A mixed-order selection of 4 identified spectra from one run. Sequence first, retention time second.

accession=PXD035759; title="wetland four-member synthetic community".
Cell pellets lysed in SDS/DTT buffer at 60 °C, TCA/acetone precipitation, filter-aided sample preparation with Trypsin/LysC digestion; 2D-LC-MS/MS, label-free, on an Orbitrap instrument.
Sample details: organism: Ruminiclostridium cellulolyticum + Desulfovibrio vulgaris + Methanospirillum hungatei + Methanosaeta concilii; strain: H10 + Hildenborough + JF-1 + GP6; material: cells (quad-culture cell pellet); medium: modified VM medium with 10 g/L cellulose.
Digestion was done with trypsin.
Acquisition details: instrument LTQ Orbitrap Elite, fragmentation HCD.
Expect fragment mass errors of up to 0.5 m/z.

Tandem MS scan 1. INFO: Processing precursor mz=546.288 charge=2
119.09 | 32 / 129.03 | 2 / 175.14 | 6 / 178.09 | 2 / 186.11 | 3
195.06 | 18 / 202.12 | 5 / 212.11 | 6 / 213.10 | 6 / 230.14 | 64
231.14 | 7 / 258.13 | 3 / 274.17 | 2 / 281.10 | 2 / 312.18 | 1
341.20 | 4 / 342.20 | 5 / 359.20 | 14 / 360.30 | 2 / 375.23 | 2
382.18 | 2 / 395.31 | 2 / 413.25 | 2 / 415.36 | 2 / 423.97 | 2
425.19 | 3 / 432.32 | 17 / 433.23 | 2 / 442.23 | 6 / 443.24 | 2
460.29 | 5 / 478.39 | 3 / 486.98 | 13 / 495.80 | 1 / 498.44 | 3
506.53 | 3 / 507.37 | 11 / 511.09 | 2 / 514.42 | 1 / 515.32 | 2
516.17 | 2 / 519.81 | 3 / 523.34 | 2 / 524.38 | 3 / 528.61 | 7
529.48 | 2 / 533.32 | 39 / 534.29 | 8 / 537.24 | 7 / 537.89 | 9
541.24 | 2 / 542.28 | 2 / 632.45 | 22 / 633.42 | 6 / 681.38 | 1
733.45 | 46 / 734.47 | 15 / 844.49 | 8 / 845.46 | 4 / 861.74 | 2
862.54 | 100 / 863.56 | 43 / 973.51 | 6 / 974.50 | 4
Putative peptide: TQETVTGTVR
Confidence: near certain
Annotated peaks:
* 175.14 = y1
* 202.12 = a2
* 212.11 = b2-18
* 230.14 = b2
* 274.17 = y2
* 341.20 = b3-18
* 342.20 = b3-17
* 359.20 = b3
* 360.30 = b3+i
* 375.23 = y3
* 432.32 = y4
* 433.23 = y4+i
* 442.23 = b4-18
* 460.29 = b4
* 486.98 = y9-18^2
* 515.32 = y5-18
* 533.32 = y5
* 534.29 = y5+i
* 541.24 = b5-18
* 632.45 = y6
* 633.42 = y6+i
* 733.45 = y7
* 734.47 = y7+i
* 844.49 = y8-18
* 862.54 = y8
* 863.56 = y8+i
* 973.51 = y9-17
* 974.50 = y9-17+i
Retention time: 11.4 min

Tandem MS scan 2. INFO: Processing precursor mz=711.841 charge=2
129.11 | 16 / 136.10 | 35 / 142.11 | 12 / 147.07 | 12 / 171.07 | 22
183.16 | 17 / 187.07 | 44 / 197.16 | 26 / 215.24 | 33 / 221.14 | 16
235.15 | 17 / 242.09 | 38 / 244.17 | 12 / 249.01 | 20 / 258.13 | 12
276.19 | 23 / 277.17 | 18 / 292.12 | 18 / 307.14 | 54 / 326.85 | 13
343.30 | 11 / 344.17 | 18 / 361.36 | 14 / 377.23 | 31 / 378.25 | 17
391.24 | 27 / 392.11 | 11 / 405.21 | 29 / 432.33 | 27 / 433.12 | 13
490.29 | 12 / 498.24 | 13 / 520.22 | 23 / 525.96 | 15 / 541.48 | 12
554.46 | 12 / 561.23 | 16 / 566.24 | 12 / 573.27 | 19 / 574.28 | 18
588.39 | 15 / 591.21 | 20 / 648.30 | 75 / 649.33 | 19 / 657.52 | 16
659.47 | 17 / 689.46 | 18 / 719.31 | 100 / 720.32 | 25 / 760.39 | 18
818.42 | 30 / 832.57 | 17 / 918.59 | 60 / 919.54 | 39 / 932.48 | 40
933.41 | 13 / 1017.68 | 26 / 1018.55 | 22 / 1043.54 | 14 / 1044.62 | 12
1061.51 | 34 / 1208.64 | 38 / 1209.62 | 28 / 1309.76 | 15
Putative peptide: ITFENVAGADEEK
Confidence: near certain
Annotated peaks:
* 129.11 = y1-18
* 147.07 = y1
* 187.07 = a2
* 197.16 = b2-18
* 215.24 = b2
* 258.13 = y2-18
* 276.19 = y2
* 344.17 = b3-18
* 405.21 = y3
* 520.22 = y4
* 573.27 = y5-18
* 588.39 = b5-17
* 591.21 = y5
* 648.30 = y6
* 649.33 = y6+i
* 719.31 = y7
* 720.32 = y7+i
* 818.42 = y8
* 832.57 = b8
* 932.48 = y9
* 933.41 = y9+i
* 1043.54 = y10-18
* 1061.51 = y10
* 1208.64 = y11
* 1209.62 = y11+i
* 1309.76 = y12
Retention time: 28.3 min

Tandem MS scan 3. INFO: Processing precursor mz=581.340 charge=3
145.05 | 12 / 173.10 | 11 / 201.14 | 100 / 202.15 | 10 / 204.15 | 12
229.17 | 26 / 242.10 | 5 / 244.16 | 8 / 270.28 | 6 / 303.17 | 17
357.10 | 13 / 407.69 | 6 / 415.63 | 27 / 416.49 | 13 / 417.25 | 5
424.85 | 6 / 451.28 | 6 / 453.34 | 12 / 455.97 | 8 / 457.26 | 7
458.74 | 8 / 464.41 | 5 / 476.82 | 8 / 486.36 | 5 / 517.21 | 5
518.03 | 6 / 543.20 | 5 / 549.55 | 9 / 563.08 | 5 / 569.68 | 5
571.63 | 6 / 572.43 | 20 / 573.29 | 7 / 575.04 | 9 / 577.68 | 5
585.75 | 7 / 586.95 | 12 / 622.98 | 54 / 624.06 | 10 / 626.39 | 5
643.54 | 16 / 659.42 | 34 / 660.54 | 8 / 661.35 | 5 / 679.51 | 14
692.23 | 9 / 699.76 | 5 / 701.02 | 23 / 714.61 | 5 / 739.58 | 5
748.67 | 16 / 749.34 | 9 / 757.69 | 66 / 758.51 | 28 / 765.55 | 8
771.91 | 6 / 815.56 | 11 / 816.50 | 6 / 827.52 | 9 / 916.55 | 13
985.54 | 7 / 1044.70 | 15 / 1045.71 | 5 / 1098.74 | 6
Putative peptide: DIIDLKQTGVSGVIVGK
Confidence: near certain
Annotated peaks:
* 201.14 = a2
* 204.15 = y2
* 229.17 = b2
* 303.17 = y3
* 457.26 = b4
* 458.74 = y10^2
* 464.41 = b8^2
* 572.43 = y6
* 573.29 = y6+i
* 586.95 = y12^2
* 643.54 = y13^2
* 659.42 = y7
* 660.54 = y7+i
* 701.02 = y14^2
* 748.67 = y15-18^2
* 757.69 = y15^2
* 815.56 = y9
* 816.50 = y9+i
* 916.55 = y10
* 1044.70 = y11
* 1045.71 = y11+i
Retention time: 42.7 min

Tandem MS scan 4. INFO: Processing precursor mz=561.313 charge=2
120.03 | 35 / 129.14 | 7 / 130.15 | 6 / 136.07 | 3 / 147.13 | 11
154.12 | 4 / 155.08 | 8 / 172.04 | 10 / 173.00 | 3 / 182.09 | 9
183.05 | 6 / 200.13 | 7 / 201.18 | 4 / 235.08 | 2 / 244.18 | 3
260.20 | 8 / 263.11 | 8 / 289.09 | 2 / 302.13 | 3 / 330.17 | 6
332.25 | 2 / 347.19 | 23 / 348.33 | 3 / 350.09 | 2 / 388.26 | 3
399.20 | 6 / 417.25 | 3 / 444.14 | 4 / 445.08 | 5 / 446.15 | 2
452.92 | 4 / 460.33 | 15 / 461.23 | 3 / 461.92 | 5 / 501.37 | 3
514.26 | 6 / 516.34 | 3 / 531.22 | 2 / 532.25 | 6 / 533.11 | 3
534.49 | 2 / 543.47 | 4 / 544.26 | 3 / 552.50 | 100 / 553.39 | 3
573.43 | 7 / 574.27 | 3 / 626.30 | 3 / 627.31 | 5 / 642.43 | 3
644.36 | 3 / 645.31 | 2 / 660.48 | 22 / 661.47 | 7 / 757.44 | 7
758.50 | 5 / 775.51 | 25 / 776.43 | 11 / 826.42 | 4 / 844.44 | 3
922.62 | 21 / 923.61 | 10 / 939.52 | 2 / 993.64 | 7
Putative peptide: QAFDSILSLK
Confidence: near certain
Annotated peaks:
* 120.03 = Imm-F
* 129.14 = y1-18
* 147.13 = y1
* 172.04 = a2
* 182.09 = b2-18
* 200.13 = b2
* 260.20 = y2
* 330.17 = b3-17
* 347.19 = b3 or y3
* 444.14 = b4-18
* 460.33 = y4
* 461.23 = y4+i
* 531.22 = b5-18
* 532.25 = b5-17
* 533.11 = b5-17+i
* 552.50 = precursor-18^2
* 573.43 = y5
* 574.27 = y5+i
* 642.43 = y6-18
* 644.36 = b6-18
* 660.48 = y6
* 661.47 = y6+i
* 775.51 = y7
* 776.43 = y7+i
* 844.44 = b8-18
* 922.62 = y8
* 923.61 = y8+i
* 993.64 = y9
Retention time: 44.1 min